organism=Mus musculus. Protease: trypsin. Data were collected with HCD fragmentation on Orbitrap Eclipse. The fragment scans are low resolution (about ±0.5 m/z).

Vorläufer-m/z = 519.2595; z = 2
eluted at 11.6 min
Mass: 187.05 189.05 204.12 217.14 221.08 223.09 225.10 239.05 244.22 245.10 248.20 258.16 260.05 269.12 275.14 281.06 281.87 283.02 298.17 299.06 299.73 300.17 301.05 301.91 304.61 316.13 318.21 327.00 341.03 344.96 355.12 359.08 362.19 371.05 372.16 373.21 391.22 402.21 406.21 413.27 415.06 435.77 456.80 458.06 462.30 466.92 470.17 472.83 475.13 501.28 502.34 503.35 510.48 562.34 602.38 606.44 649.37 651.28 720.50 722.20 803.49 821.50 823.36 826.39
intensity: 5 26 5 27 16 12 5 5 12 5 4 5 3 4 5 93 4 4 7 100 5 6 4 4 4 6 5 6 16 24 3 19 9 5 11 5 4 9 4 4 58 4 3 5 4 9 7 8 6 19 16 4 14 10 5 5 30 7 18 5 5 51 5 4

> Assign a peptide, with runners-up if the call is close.
SETASSLSQK (confidence 99%)

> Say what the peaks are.
a2 189.05; b2 217.14; y2-NH3 258.16; y2 275.14; b3 318.21; y3 362.19; b4-NH3 372.16; y8-H2O 2+ 402.21; y9-H2O 2+ 466.92; precursor-H2O 2+ 510.48; y5 562.34; y6 649.37; y7 720.50; y8-H2O 803.49; y8 821.50